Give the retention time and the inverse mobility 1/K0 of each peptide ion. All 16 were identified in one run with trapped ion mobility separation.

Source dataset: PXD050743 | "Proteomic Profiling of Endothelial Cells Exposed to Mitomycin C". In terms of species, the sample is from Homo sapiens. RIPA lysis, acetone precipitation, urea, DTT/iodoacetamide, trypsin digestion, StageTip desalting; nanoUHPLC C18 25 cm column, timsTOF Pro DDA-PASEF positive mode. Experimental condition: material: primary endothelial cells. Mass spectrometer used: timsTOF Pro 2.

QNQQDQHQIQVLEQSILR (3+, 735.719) RT 42.3 min; 1/K0 = 0.881
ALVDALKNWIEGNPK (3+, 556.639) RT 55.9 min; 1/K0 = 0.815
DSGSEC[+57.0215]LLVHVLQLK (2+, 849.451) RT 53.9 min; 1/K0 = 1.151
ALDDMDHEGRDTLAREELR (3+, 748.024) RT 20.2 min; 1/K0 = 0.988
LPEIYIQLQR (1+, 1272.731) RT 44.1 min; 1/K0 = 1.541
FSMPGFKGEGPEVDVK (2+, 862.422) RT 36.2 min; 1/K0 = 1.072
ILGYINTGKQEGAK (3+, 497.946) RT 17.4 min; 1/K0 = 0.834
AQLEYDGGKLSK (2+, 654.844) RT 13.1 min; 1/K0 = 0.962
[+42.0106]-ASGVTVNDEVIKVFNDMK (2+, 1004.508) RT 57.3 min; 1/K0 = 1.176
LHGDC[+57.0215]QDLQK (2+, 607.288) RT 6.9 min; 1/K0 = 0.910
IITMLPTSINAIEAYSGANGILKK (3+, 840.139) RT 58.1 min; 1/K0 = 1.077
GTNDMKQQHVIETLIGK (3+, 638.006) RT 28.7 min; 1/K0 = 0.847
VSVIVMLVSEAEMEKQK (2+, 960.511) RT 57.0 min; 1/K0 = 1.214
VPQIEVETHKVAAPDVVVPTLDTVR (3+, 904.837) RT 44.8 min; 1/K0 = 1.049
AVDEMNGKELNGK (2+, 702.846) RT 9.9 min; 1/K0 = 0.969
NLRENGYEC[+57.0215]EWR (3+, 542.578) RT 15.9 min; 1/K0 = 0.793